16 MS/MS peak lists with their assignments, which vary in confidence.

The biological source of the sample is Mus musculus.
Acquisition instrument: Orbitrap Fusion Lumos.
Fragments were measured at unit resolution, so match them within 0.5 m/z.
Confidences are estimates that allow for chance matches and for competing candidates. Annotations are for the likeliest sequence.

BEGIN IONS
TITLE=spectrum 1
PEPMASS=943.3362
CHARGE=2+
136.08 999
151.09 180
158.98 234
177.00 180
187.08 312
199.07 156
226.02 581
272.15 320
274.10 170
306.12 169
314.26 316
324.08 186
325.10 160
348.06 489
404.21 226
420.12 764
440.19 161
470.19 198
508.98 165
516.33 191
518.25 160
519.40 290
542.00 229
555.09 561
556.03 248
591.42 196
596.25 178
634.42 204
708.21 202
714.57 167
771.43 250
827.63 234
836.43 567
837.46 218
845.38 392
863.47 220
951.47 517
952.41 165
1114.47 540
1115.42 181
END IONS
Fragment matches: {"404.21": "y3", "519.40": "y4", "634.42": "y5", "836.43": "y7", "951.47": "y8", "1114.47": "y9", "187.08": "b2", "274.10": "b3", "158.98": "a2", "136.08": "Imm-Y", "1115.42": "y9 isotope"}
First choice: DASS[Phospho]DSEYDSDDDRTK [uncertain, 60%]; else DASSDS[Phospho]EYDSDDDRTK [outside chance, 30%]; else DAS[Phospho]SDSEYDSDDDRTK [outside chance, 5%]
The peaks do not settle the modification site.

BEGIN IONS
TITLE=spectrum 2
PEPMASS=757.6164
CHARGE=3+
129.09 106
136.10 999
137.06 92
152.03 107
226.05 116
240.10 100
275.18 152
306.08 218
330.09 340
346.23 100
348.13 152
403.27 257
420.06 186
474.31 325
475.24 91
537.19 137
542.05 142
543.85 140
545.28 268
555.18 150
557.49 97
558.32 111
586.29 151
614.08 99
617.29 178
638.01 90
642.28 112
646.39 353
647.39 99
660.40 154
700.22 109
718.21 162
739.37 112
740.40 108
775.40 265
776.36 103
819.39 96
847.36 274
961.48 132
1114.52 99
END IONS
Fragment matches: {"275.18": "y3", "346.23": "y4", "403.27": "y5", "474.31": "y6", "545.28": "y7", "646.39": "y8", "775.40": "y9", "961.48": "y11", "617.29": "b5", "718.21": "b6", "847.36": "b7", "129.09": "y1-H2O", "700.22": "b6-H2O or b12-H3PO4++", "475.24": "y6 isotope", "647.39": "y8 isotope", "776.36": "y9 isotope"}
First choice: SDREETES[Phospho]S[Phospho]EGEETAAGAGAK [probable, 85%]; else SDREET[Phospho]ES[Phospho]SEGEETAAGAGAK [outside chance, 5%]; else SDREET[Phospho]ESS[Phospho]EGEETAAGAGAK [outside chance, 5%]
The peaks do not settle the modification site.
Formula: C81H133N25O47P2; Stretches of unproven order: S1-E5, S8-E10, G11-E12, G19-K21

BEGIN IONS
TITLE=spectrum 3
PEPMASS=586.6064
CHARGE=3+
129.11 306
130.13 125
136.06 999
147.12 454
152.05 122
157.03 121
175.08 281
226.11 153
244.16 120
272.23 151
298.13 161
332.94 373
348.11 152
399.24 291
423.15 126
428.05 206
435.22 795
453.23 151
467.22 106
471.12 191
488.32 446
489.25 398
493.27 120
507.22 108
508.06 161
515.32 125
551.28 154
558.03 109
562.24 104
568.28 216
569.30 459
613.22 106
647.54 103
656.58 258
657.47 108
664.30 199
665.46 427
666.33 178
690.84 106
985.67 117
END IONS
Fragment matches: -
First choice: no reliable match

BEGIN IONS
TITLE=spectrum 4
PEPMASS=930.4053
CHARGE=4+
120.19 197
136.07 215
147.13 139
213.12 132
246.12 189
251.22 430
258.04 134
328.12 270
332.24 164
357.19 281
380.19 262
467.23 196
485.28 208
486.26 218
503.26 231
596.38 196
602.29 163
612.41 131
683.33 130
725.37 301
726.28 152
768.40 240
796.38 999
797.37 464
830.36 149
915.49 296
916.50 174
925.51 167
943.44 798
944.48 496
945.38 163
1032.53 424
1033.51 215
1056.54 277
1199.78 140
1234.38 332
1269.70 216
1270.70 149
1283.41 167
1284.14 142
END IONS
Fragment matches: {"147.13": "y1", "246.12": "y2", "503.26": "y4", "602.29": "y5", "1269.70": "y11", "251.22": "b2", "380.19": "b3", "467.23": "b4", "596.38": "b5", "725.37": "b6", "796.38": "b7", "943.44": "b8", "1056.54": "b9", "485.28": "y4-H2O", "486.26": "y4-NH3", "1032.53": "y17-H3PO4++", "768.40": "a7", "915.49": "a8", "1283.41": "y21++ or y22-H3PO4++", "120.19": "Imm-F", "136.07": "Imm-Y", "726.28": "b6 isotope", "797.37": "b7 isotope", "944.48": "b8 isotope", "1270.70": "y11 isotope"}
First choice: LHESEEAFIPDDSSQYRT[Phospho]PS[Phospho]PGEQQQVQEVK [uncertain, 50%]; else LHESEEAFIPDDS[Phospho]SQYRTPS[Phospho]PGEQQQVQEVK [outside chance, 15%]; else LHESEEAFIPDDSS[Phospho]QYRTPS[Phospho]PGEQQQVQEVK [outside chance, 10%]; else LHESEEAFIPDDS[Phospho]SQYRT[Phospho]PSPGEQQQVQEVK [outside chance, 5%]
The peaks do not settle the modification site.

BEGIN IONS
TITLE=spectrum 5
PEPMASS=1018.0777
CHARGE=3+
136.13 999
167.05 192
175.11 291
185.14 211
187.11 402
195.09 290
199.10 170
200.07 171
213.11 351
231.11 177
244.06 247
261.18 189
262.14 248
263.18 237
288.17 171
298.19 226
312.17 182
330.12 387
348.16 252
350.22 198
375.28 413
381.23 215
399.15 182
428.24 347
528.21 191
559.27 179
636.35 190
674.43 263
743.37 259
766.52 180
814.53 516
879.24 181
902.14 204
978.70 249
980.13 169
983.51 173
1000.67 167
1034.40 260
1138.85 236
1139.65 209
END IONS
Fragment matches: -
First choice: no reliable match

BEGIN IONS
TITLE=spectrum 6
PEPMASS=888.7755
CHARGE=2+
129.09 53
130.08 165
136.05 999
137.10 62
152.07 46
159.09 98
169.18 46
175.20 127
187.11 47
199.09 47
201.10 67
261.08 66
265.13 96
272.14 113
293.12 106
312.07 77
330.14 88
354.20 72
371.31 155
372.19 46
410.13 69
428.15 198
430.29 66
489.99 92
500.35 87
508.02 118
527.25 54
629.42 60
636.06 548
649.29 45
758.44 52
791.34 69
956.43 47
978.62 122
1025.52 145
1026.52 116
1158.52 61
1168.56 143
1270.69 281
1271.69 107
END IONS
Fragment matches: {"175.20": "y1", "371.31": "y3", "500.35": "y4", "629.42": "y5", "758.44": "y6", "354.20": "y3-NH3", "956.43": "y8-H3PO4", "272.14": "b3-H3PO4", "159.09": "Imm-W", "372.19": "y3 isotope"}
First choice: SS[Phospho]DWS[Phospho]S[Phospho]EEEEPVR [uncertain, 40%]; else S[Phospho]SDWS[Phospho]S[Phospho]EEEEPVR [outside chance, 35%]; else S[Phospho]S[Phospho]DWSS[Phospho]EEEEPVR [outside chance, 5%]
The peaks do not settle the modification site.

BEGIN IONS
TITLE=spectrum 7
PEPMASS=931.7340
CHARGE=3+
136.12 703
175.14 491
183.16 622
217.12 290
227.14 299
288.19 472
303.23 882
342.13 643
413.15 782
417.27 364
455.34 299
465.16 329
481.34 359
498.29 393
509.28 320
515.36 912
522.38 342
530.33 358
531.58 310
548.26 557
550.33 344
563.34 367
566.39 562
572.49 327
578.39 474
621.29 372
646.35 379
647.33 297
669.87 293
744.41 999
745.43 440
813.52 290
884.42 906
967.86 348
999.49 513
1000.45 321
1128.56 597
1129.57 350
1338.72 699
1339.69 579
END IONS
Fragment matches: {"175.14": "y1", "288.19": "y2", "417.27": "y3", "647.33": "y5", "744.41": "y6", "967.86": "y17++", "227.14": "b3++", "522.38": "b8++", "566.39": "b14+++", "813.52": "y7-H3PO4", "884.42": "y8-H3PO4", "999.49": "y9-H3PO4", "1128.56": "y10-H3PO4", "621.29": "y11-H3PO4++", "669.87": "y12-H3PO4++", "530.33": "b9-H3PO4++", "745.43": "y6 isotope", "1000.45": "y9-H3PO4 isotope", "1129.57": "y10-H3PO4 isotope"}
First choice: ERS[Phospho]KT[Phospho]PPSNLSPIEDAS[Phospho]PTEELR [uncertain, 40%]; else ERSKT[Phospho]PPSNLS[Phospho]PIEDAS[Phospho]PTEELR [outside chance, 20%]; else ERSKT[Phospho]PPS[Phospho]NLSPIEDAS[Phospho]PTEELR [outside chance, 15%]; else ERS[Phospho]KTPPSNLS[Phospho]PIEDAS[Phospho]PTEELR [outside chance, 10%]
The peaks do not settle the modification site.

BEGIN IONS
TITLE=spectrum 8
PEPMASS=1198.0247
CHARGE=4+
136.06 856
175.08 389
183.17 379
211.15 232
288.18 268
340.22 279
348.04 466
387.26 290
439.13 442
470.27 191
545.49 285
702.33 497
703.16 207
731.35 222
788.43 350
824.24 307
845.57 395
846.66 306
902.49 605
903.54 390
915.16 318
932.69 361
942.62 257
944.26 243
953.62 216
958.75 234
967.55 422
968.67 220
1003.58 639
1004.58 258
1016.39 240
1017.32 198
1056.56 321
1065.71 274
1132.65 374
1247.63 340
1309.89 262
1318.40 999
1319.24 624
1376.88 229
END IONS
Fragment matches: -
First choice: no confident match

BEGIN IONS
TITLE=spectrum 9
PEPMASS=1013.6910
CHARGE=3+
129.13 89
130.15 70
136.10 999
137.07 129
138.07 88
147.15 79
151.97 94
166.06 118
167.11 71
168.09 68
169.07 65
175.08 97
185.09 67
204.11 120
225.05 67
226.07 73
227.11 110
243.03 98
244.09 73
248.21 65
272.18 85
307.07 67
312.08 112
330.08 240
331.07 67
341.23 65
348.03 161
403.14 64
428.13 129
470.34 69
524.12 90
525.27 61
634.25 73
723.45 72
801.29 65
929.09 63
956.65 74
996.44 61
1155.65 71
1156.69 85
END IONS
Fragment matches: -
First choice: no peptide assigned

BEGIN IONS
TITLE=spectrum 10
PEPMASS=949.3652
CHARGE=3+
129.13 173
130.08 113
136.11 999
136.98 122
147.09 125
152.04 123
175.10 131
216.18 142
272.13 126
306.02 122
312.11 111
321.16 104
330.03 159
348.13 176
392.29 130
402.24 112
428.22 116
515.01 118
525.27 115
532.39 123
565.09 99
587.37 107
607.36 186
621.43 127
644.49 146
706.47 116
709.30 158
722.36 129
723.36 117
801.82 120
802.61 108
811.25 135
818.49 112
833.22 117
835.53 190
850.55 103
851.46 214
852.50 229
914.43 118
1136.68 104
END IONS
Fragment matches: -
First choice: no peptide assigned

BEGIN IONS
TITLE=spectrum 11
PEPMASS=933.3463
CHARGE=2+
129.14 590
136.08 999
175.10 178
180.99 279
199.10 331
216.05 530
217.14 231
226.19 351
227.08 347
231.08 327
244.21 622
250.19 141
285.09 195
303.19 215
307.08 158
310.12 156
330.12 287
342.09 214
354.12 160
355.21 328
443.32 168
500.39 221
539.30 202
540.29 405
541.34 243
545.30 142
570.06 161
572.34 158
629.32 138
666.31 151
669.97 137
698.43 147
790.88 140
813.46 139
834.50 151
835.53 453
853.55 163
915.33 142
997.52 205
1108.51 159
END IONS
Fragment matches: {"244.21": "y2", "443.32": "y4", "500.39": "y5", "629.32": "y6", "216.05": "b2", "303.19": "b3", "545.30": "b5", "129.14": "y1-H2O", "226.19": "y2-H2O", "355.21": "y3-NH3", "698.43": "y7-H3PO4", "813.46": "y8-H3PO4", "199.10": "b2-NH3", "285.09": "b3-H2O"}
First choice: SQSELQS[Phospho]DDS[Phospho]EGAQPK [probable, 85%]; else SQS[Phospho]ELQSDDS[Phospho]EGAQPK [outside chance, 10%]
The peaks do not settle the modification site.
Formula: C67H110N20O38P2; Stretches of unproven order: S1-Q2, E4-L5, Q6-S10, A13-Q14, P15-K16

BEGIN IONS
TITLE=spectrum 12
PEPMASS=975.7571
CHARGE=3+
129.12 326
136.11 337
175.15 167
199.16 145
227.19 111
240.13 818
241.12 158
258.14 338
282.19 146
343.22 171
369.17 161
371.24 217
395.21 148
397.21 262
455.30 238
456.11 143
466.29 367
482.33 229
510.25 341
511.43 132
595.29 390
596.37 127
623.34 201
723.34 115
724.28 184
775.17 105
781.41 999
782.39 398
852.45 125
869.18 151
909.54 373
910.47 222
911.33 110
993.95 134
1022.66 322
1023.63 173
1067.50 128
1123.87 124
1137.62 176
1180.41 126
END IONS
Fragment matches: -
First choice: none found

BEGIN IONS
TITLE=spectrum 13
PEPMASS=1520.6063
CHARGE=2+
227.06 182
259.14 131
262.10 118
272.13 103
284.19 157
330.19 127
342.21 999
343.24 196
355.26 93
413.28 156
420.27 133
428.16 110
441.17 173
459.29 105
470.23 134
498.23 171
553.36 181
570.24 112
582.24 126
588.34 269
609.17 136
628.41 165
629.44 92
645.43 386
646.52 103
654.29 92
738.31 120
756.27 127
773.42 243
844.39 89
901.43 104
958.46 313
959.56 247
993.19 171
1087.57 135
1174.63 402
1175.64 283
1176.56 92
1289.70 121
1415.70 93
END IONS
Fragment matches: {"262.10": "y2", "420.27": "y4", "588.34": "y6", "645.43": "y7", "773.42": "y8", "844.39": "y9", "901.43": "y10", "1087.57": "y12", "1174.63": "y13", "1289.70": "y14", "259.14": "b2", "756.27": "b7", "628.41": "y7-NH3", "1415.70": "y16-H3PO4", "582.24": "b5-H2O", "738.31": "b7-H2O", "958.46": "b9 or y11", "646.52": "y7 isotope", "1175.64": "y13 isotope"}
First choice: EEPEDVGMAPGEASQGS[Phospho]DSEGGAQGPASASR [uncertain, 55%]; else EEPEDVGMAPGEAS[Phospho]QGSDSEGGAQGPASASR [uncertain, 40%]
The peaks do not settle the modification site.

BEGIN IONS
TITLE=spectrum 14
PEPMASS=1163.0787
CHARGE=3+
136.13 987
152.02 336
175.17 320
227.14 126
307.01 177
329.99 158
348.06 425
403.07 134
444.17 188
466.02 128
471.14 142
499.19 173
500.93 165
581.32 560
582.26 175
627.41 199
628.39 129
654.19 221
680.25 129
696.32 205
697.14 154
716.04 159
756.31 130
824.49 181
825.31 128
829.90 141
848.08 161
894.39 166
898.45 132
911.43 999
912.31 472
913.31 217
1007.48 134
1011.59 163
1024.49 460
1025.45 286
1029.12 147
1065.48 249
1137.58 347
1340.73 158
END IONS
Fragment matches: -
First choice: unassigned

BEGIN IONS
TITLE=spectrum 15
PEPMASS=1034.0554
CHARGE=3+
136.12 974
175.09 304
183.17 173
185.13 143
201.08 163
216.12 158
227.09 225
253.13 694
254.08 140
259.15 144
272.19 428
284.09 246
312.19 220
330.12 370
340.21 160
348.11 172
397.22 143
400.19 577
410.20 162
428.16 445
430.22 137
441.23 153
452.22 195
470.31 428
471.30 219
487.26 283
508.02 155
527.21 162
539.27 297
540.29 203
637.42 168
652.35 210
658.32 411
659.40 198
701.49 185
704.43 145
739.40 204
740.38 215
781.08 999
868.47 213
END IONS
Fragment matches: -
First choice: unknown

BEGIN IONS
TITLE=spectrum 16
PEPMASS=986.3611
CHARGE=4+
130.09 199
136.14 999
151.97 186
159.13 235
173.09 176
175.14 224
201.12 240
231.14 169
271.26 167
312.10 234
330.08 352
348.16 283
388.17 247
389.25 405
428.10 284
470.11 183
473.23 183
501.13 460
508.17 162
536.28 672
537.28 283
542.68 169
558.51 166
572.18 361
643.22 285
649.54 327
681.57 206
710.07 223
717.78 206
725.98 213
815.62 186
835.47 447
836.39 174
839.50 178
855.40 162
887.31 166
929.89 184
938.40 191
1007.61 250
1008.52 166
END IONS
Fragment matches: -
First choice: no confident match